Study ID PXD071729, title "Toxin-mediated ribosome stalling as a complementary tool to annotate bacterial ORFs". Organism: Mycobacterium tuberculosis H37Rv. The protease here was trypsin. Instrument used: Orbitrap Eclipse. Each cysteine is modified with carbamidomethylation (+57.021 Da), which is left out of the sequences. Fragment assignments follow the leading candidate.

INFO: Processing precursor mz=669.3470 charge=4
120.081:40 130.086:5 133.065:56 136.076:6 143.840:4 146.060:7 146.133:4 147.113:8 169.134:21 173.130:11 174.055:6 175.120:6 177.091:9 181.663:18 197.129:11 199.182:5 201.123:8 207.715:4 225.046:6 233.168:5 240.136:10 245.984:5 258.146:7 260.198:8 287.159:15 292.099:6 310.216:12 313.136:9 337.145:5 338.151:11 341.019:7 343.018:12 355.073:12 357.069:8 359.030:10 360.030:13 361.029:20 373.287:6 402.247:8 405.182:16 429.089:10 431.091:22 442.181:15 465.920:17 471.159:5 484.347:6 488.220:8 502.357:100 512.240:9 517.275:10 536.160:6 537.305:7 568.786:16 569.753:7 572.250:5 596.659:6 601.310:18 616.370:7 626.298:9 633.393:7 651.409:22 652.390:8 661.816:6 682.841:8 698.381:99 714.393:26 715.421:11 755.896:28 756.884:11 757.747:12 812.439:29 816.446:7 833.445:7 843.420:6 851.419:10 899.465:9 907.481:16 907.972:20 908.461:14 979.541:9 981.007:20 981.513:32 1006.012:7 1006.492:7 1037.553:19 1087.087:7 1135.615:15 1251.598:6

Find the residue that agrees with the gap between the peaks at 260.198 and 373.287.
The gap amounts to 113.089; the matching residue is leucine or isoleucine (L/I) at residue mass 113.084.

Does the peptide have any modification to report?
Yep: oxidation on M4 and oxidation to kynurenine on W9.

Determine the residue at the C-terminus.
K = lysine.

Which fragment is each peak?
y1: 147.113
y2: 260.198
y3: 373.287
y5: 616.370
y8: 979.541
y9: 1135.615
y11++: 698.381
y11+++: 465.920
y12++: 755.896
y13++: 812.439
y14++: 907.481
y15++: 981.007
y16++: 1037.553
y17++: 1087.087
b2: 201.123
b3: 258.146
b4: 405.182
b6: 601.310
b7: 714.393
b21+++: 843.420
y1-NH3: 130.086
b3-H2O: 240.136
b6-CH4SO: 537.305
a2: 173.130
int. SGM(+15.99): 292.099
int. PVL: 310.216
imm. F: 120.081
imm. Y: 136.076
y15++ iso1: 981.513

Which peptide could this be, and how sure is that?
{"ISGM(+15.99)PVLFW(+3.99)LDPYRPHENELIK": "good"}

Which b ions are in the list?
b2, b3, b4, b6, b7 and b21.

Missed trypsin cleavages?
Zero.